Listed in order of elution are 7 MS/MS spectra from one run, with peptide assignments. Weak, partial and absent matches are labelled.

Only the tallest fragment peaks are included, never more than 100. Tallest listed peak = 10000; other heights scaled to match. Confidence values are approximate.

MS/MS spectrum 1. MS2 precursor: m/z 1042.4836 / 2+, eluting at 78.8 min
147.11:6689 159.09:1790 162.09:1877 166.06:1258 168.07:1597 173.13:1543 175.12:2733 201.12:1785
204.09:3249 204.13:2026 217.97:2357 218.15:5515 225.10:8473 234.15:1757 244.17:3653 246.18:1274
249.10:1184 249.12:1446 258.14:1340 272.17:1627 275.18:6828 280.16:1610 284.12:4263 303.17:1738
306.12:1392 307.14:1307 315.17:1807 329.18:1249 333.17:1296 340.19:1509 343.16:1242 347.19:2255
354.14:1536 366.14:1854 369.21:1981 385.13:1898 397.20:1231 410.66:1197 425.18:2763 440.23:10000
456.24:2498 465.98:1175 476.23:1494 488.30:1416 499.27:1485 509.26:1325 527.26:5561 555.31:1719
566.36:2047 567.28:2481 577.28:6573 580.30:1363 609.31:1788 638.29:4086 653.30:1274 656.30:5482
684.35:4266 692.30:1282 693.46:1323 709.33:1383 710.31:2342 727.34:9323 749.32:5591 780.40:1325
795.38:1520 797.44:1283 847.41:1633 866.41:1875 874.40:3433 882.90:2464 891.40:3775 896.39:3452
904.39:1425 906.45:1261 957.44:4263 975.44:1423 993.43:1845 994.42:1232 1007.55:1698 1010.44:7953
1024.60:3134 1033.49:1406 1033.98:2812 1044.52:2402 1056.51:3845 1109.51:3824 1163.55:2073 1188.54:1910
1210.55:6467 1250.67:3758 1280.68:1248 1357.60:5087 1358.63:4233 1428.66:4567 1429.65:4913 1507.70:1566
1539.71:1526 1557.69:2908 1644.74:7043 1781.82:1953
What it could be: {"[Delta:H(2)C(2)]-LYHSEAFTVNFGDTEEAK": "90%"}
Modifications: an acetaldehyde adduct on the N-terminus; Calculated mass: 2082.9535 Da; Matched intensity: 60%; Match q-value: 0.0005; Protein match: Alpha-1-antitrypsin (SERPINA1, P01009); Species: Homo sapiens
Assigned peaks:
| m/z | ion |
|---|---|
| 147.11 | y1 |
| 201.12 | y2-17 |
| 218.15 | y2 |
| 225.10 | int. HS |
| 249.12 | int. FT |
| 275.18 | a2 |
| 303.17 | b2 |
| 315.17 | int. TVN |
| 329.18 | y3-18 |
| 347.19 | y3 |
| 354.14 | int. HSE |
| 425.18 | int. HSEA |
| 440.23 | b3 |
| 476.23 | y4 |
| 509.26 | b4-18 |
| 527.26 | b4 |
| 577.28 | y5 |
| 638.29 | b5-18 |
| 656.30 | b5 |
| 692.30 | y6 |
| 709.33 | b6-18 |
| 727.34 | b6 |
| 749.32 | y7 |
| 874.40 | b7 |
| 882.90 | y16-17^2+ |
| 891.40 | y16^2+ |
| 896.39 | y8 |
| 957.44 | b8-18 |
| 1010.44 | y9 |
| 1033.49 | precursor-18^2+ |
| 1033.98 | precursor-17^2+ |
| 1056.51 | b9-18 |
| 1109.51 | y10 |
| 1210.55 | y11 |
| 1357.60 | y12 |
| 1428.66 | y13 |
| 1429.65 | y13 13C |
| 1507.70 | b13 |
| 1539.71 | y14-18 |
| 1557.69 | y14 |
| 1644.74 | y15 |
| 1781.82 | y16 |

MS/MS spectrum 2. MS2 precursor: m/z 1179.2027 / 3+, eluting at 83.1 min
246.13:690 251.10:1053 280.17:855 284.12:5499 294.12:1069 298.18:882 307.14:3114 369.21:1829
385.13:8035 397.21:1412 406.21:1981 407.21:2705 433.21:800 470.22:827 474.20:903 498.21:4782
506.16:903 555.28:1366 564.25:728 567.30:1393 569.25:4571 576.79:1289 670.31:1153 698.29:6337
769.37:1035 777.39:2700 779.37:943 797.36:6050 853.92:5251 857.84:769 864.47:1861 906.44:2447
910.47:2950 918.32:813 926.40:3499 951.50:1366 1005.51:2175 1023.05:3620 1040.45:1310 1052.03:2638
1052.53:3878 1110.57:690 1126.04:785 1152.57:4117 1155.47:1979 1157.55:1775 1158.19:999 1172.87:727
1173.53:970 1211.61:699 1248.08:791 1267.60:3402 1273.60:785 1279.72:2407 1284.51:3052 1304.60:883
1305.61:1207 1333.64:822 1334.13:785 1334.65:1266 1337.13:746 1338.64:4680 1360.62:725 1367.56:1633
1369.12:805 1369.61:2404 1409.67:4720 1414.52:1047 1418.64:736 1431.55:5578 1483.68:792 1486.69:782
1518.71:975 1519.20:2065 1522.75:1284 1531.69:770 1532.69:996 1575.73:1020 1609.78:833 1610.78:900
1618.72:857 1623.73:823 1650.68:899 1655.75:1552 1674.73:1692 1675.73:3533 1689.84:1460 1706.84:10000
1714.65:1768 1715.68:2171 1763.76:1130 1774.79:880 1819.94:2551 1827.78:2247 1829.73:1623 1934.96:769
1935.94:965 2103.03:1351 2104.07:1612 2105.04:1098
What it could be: unidentified

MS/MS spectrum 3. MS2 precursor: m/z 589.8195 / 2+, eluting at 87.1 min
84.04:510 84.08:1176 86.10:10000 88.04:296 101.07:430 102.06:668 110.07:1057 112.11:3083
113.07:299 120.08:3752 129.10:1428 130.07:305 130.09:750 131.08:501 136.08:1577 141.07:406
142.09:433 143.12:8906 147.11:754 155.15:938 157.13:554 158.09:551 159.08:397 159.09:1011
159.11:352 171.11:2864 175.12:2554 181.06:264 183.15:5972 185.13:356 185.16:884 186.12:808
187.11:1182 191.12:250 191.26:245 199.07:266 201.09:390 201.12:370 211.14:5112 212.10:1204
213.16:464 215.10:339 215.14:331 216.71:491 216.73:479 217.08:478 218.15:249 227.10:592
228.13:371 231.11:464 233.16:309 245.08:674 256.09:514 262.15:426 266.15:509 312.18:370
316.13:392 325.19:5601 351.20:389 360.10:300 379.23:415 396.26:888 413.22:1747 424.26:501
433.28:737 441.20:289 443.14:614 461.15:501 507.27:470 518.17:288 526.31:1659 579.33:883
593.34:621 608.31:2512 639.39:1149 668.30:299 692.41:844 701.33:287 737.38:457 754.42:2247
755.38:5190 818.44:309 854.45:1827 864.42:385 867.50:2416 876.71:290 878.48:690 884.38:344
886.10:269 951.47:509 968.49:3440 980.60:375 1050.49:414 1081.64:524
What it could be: {"[Delta:H(2)C(2)]-IANVFTNAFR": "85%"}
Modifications: an acetaldehyde adduct on the N-terminus; Calculated mass: 1177.6244 Da; Matched intensity: 47%; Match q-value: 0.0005; Protein match: Myeloperoxidase (MPO, P05164); Species: Homo sapiens
Assigned peaks:
| m/z | ion |
|---|---|
| 86.10 | immonium L/I |
| 112.11 | a1 |
| 120.08 | immonium F |
| 158.09 | y1-17 |
| 175.12 | y1 |
| 183.15 | a2 |
| 211.14 | b2 |
| 325.19 | b3 |
| 396.26 | a4 |
| 424.26 | b4 |
| 507.27 | y4 |
| 608.31 | y5 |
| 737.38 | y6-18 |
| 755.38 | y6 |
| 854.45 | y7 |
| 951.47 | y8-17 |
| 968.49 | y8 |

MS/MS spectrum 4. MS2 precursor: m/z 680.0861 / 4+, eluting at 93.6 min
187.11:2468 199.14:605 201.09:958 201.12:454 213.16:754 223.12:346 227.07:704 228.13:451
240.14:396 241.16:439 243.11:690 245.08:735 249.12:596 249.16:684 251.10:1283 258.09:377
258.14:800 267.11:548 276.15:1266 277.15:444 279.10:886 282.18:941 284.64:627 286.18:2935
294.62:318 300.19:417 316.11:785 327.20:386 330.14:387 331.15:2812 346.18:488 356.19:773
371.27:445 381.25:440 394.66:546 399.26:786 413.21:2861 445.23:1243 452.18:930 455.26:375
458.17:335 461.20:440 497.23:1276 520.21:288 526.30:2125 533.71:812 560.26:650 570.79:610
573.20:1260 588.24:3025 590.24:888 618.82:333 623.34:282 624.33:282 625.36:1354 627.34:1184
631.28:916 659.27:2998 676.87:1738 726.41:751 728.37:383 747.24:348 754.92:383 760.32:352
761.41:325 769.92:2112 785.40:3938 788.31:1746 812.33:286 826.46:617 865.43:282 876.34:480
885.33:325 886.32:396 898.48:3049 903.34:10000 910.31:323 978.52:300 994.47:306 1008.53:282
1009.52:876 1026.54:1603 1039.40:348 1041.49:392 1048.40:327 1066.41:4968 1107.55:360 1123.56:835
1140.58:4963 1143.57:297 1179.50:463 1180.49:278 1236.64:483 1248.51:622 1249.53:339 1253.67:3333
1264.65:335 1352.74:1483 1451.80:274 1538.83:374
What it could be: {"[Carbamyl]-RMPC[Carbamidomethyl]AEDYLSVVLNQLC[Carbamidomethyl]VLHEK": "80%"}
Assigned peaks:
| m/z | ion |
|---|---|
| 187.11 | int. SV |
| 199.14 | int. VV |
| 201.09 | int. AE |
| 201.12 | int. LS |
| 213.16 | int. VL |
| 227.07 | int. ED-18 |
| 228.13 | int. LN |
| 243.11 | int. NQ |
| 245.08 | int. ED |
| 249.16 | int. YL-28 |
| 251.10 | int. DY-28 |
| 258.09 | int. PC[Carbamidomethyl] |
| 258.14 | y2-18 |
| 267.11 | int. HE |
| 276.15 | y2 |
| 277.15 | int. YL |
| 279.10 | int. DY |
| 282.18 | int. LSV-18 |
| 286.18 | int. SVV |
| 294.62 | b4^2+ |
| 300.19 | int. LSV |
| 316.11 | int. AED |
| 327.20 | int. VLN |
| 330.14 | b5^2+ |
| 331.15 | b2 |
| 356.19 | int. LNQ |
| 394.66 | b6^2+ |
| 399.26 | int. LSVV |
| 413.21 | y3 |
| 452.18 | b7^2+ |
| 455.26 | int. VLNQ |
| 458.17 | int. PC[Carbamidomethyl]AE |
| 526.30 | y4 |
| 533.71 | b8^2+ |
| 570.79 | y9^2+ |
| 573.20 | int. PC[Carbamidomethyl]AED |
| 588.24 | b4 |
| 590.24 | b9^2+ |
| 618.82 | y10-17^2+ |
| 625.36 | y5 |
| 627.34 | y10^2+ |
| 631.28 | a5 |
| 659.27 | b5 |
| 676.87 | y11^2+ |
| 726.41 | y12^2+ |
| 760.32 | a6 |
| 761.41 | y13-17^2+ |
| 769.92 | y13^2+ |
| 785.40 | y6 |
| 788.31 | b6 |
| 826.46 | y14^2+ |
| 885.33 | b7-18 |
| 886.32 | b7-17 |
| 898.48 | y7 |
| 903.34 | b7 |
| 1008.53 | y8-18 |
| 1009.52 | y8-17 |
| 1026.54 | y8 |
| 1048.40 | b8-18 |
| 1066.41 | b8 |
| 1123.56 | y9-17 |
| 1140.58 | y9 |
| 1236.64 | y10-17 |
| 1248.51 | b10-18 |
| 1253.67 | y10 |
| 1352.74 | y11 |
| 1451.80 | y12 |
| 1538.83 | y13 |

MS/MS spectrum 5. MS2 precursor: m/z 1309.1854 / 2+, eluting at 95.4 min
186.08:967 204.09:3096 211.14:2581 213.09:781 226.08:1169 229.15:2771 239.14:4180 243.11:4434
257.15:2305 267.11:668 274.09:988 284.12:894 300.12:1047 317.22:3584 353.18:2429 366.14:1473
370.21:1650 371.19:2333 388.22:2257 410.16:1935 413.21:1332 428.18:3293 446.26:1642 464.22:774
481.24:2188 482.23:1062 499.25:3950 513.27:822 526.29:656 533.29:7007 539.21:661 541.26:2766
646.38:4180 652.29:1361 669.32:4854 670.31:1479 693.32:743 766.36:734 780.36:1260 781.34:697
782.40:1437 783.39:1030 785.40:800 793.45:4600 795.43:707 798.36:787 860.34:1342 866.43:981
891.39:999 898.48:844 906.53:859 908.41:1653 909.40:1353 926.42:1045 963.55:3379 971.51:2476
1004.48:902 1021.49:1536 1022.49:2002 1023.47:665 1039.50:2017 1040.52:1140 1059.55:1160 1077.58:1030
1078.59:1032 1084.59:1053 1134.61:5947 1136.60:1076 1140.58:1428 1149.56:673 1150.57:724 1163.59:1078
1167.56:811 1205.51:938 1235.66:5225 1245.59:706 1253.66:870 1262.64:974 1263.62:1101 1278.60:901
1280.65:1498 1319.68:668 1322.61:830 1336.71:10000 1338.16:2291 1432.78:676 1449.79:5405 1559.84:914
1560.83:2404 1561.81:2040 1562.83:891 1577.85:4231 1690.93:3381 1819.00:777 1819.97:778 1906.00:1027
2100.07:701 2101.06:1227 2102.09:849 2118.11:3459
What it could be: {"[Carbamyl]-TLNQPDSQLQLTTGNGLFLSEGLK": "40%"}
Assigned peaks:
| m/z | ion |
|---|---|
| 213.09 | int. PD |
| 243.11 | int. NQ |
| 300.12 | int. PDS |
| 317.22 | y3 |
| 370.21 | int. QLQ |
| 428.18 | int. QPDS |
| 446.26 | y4 |
| 482.23 | b4-18 |
| 533.29 | y5 |
| 541.26 | int. PDSQL |
| 646.38 | y6 |
| 669.32 | int. PDSQLQ |
| 781.34 | b7-18 |
| 793.45 | y7 |
| 906.53 | y8 |
| 909.40 | b8-18 |
| 963.55 | y9 |
| 1022.49 | b9-18 |
| 1023.47 | b9-17 |
| 1059.55 | y20^2+ |
| 1077.58 | y10 |
| 1078.59 | y10 13C |
| 1134.61 | y11 |
| 1235.66 | y12 |
| 1263.62 | b11-18 |
| 1319.68 | y13-17 |
| 1336.71 | y13 |
| 1432.78 | y14-17 |
| 1449.79 | y14 |
| 1559.84 | y15-18 |
| 1560.83 | y15-17 |
| 1577.85 | y15 |
| 1690.93 | y16 |
| 1819.00 | y17 |
| 1906.00 | y18 |
| 2100.07 | y20-18 |
| 2101.06 | y20-17 |
| 2118.11 | y20 |

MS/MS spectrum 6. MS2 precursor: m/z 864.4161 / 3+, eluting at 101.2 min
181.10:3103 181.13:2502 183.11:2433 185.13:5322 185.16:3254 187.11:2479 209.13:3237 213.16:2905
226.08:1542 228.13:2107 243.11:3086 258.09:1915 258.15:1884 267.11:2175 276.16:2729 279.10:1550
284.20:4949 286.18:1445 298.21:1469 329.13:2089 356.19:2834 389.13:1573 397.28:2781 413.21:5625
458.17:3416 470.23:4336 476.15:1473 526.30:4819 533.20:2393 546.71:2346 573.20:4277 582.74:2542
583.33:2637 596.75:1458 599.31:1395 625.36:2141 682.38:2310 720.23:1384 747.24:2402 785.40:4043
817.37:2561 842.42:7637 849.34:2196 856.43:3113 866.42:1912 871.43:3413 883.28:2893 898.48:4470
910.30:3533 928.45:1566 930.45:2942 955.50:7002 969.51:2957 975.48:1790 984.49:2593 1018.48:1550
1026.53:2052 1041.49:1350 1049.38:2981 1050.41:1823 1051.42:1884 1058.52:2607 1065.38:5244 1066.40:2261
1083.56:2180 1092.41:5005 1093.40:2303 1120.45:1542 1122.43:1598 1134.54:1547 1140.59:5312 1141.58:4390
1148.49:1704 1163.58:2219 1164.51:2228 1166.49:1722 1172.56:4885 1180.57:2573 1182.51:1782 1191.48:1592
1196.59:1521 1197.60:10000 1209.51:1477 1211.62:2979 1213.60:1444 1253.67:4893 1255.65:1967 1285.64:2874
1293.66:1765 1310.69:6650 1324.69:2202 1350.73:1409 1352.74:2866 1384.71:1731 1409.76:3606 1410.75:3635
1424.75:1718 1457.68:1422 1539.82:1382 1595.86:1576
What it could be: {"M[Oxidation]PC[Carbamidomethyl]AEDYLSVVLNQLC[Carbamidomethyl]VLH[Carbamidomethyl]EK": "50%"}
Assigned peaks:
| m/z | ion |
|---|---|
| 181.10 | b2-64 |
| 258.15 | y2-18 |
| 276.16 | y2 |
| 286.18 | int. SVV |
| 329.13 | int. PC[Carbamidomethyl]A |
| 356.19 | int. LNQ |
| 458.17 | int. PC[Carbamidomethyl]AE |
| 470.23 | y3 |
| 573.20 | int. PC[Carbamidomethyl]AED |
| 599.31 | y9^2+ |
| 682.38 | y5 |
| 720.23 | b6 |
| 842.42 | y6 |
| 955.50 | y7 |
| 1083.56 | y8 |
| 1197.60 | y9 |
| 1213.60 | y20-18^2+ |
| 1293.66 | y10-17 |
| 1310.69 | y10 |
| 1409.76 | y11 |
| 1595.86 | y13 |

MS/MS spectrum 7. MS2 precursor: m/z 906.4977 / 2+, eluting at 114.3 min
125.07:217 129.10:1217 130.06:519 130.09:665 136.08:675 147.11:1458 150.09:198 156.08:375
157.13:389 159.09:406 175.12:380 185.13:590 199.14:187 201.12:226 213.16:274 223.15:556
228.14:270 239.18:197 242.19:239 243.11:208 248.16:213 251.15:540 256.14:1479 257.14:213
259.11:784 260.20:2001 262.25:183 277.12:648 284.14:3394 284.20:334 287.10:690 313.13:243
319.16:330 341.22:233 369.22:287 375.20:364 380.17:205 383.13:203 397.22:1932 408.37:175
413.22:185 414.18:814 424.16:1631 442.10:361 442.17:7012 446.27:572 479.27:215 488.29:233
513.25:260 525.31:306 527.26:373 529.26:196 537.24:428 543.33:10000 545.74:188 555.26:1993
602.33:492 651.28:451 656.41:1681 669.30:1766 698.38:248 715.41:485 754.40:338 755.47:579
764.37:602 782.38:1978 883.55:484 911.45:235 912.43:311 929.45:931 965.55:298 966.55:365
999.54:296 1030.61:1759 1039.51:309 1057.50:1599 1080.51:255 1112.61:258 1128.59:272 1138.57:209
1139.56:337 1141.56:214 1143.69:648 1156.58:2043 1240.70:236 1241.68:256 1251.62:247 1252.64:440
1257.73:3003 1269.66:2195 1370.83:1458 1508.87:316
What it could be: {"[Acetyl]-DFHINLFQVLPWLK": "80%"}
Assigned peaks:
| m/z | ion |
|---|---|
| 129.10 | y1-18 |
| 130.09 | y1-17 |
| 147.11 | y1 |
| 159.09 | immonium W |
| 223.15 | int. HI-28 |
| 228.14 | int. IN |
| 242.19 | y2-18 |
| 251.15 | int. HI |
| 256.14 | int. PW-28 |
| 260.20 | y2 |
| 277.12 | a2 |
| 284.14 | int. PW |
| 287.10 | b2-18 |
| 341.22 | int. INL |
| 375.20 | int. NLF |
| 397.22 | int. LPW |
| 414.18 | a3 |
| 424.16 | b3-18 |
| 442.17 | b3 |
| 446.27 | y3 |
| 488.29 | int. INLF |
| 527.26 | a4 |
| 529.26 | b8^2+ |
| 537.24 | b4-18 |
| 543.33 | y4 |
| 555.26 | b4 |
| 651.28 | b5-18 |
| 656.41 | y5 |
| 669.30 | b5 |
| 755.47 | y6 |
| 764.37 | b6-18 |
| 782.38 | b6 |
| 929.45 | b7 |
| 1030.61 | y8 |
| 1039.51 | b8-18 |
| 1057.50 | b8 |
| 1128.59 | a9 |
| 1138.57 | b9-18 |
| 1139.56 | b9-17 |
| 1143.69 | y9 |
| 1156.58 | b9 |
| 1240.70 | y10-17 |
| 1252.64 | b10-17 |
| 1257.73 | y10 |
| 1269.66 | b10 |
| 1370.83 | y11 |

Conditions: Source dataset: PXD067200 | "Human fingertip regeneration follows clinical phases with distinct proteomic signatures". Material from Homo sapiens was analysed. Recorded for this sample: material: wound fluid; clinical group: fingertip amputation wound; treatment: silicone finger cap. Cleavage enzyme: trypsin. Instrument used: Q Exactive HF.